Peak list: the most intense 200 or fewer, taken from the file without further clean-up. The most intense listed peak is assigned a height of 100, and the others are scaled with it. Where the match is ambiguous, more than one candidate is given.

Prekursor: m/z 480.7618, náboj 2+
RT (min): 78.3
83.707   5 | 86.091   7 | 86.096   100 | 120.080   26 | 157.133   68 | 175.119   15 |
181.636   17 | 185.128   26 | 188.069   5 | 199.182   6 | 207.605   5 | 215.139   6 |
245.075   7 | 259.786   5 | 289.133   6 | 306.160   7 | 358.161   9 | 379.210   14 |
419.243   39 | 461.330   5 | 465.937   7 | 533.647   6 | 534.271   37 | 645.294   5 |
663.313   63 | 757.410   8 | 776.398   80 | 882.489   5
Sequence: ALIEDIMR [99%]
Chemical formula: C41H73N11O13S
Monoisotopic mass: 959.5110 Da
Cleavage: one end was not made by the enzyme
Order not fixed by the main ion series: A1-L2
Fragment matches: 86.096 = imm(L/I); 776.398 = y6; 157.133 = a2; 663.313 = y5; 419.243 = y3; 534.271 = y4; 185.128 = b2; 175.119 = y1; 358.161 = internal-IED; 306.160 = y2; 245.075 = internal-ED; 289.133 = y2-NH3

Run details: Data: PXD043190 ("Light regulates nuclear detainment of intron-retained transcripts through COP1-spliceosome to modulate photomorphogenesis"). The sample analysed here came from Arabidopsis thaliana. Conditions of this sample: genotype: DCS1 overexpression (YFP tag); treatment: immunoprecipitation bait DCS1 (YFP tag). The peptides result from digestion with trypsin. The fragmentation method was HCD, and the measurements were made on Orbitrap Fusion.